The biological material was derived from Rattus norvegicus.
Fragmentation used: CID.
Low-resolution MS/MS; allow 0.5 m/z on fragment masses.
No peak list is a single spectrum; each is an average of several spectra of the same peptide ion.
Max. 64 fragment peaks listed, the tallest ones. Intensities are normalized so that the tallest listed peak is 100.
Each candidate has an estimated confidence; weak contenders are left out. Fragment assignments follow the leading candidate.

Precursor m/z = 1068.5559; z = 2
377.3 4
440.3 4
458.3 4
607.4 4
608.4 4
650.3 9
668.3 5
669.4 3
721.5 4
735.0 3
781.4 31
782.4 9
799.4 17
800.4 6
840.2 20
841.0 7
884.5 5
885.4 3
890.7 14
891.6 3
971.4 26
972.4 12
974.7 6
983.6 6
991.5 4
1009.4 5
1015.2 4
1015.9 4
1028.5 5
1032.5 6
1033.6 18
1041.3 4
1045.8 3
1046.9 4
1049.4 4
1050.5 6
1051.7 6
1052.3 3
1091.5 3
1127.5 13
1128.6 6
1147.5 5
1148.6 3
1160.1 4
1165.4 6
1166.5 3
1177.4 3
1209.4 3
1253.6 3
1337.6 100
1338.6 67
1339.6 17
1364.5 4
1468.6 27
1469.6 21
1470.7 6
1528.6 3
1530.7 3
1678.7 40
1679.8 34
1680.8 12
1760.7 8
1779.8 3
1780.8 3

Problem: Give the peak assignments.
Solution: 608.4 (y5), 721.5 (y6), 884.5 (y7), 971.4 (y8), 1127.5 (y10), 1337.6 (y12), 1468.6 (y13), 735.0 (y13 2+), 1678.7 (y15), 840.2 (y15 2+), 1779.8 (y16), 890.7 (y16 2+), 983.6 (y18 2+), 458.3 (b5), 668.3 (b7), 799.4 (b8), 1009.4 (b10), 1165.4 (b12), 1528.6 (b15), 1052.3 (y9-H2O), 440.3 (b5-H2O), 650.3 (b7-H2O), 781.4 (b8-H2O), 991.5 (b10-H2O), 1147.5 (b12-H2O), 782.4 (b8-H2O M+1), 800.4 (b8 M+1), 885.4 (y7 M+1), 972.4 (y8 M+1), 1128.6 (y10 M+1), 1148.6 (b12-H2O M+1), 1166.5 (b12 M+1), 1338.6 (y12 M+1), 1469.6 (y13 M+1), 1679.8 (y15 M+1), 1780.8 (y16 M+1)

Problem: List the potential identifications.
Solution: GIGETPIMPLGVSYIENFAK (confidence 99%)

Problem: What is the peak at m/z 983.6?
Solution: The peak at m/z 983.6 belongs to y18 2+, i.e. the last 18 residues (GETPIMPLGVSYIENFAK), charge 2+.

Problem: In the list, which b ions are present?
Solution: b5, b7, b8, b10, b12 and b15.

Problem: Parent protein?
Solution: Solute carrier organic anion transporter family member 1A3 (Slco1a3, P70502), residues 169 to 188.

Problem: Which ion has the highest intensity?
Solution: The ion observed at m/z 1337.6 is y12. It represents the last 12 residues (PLGVSYIENFAK), charge 1+.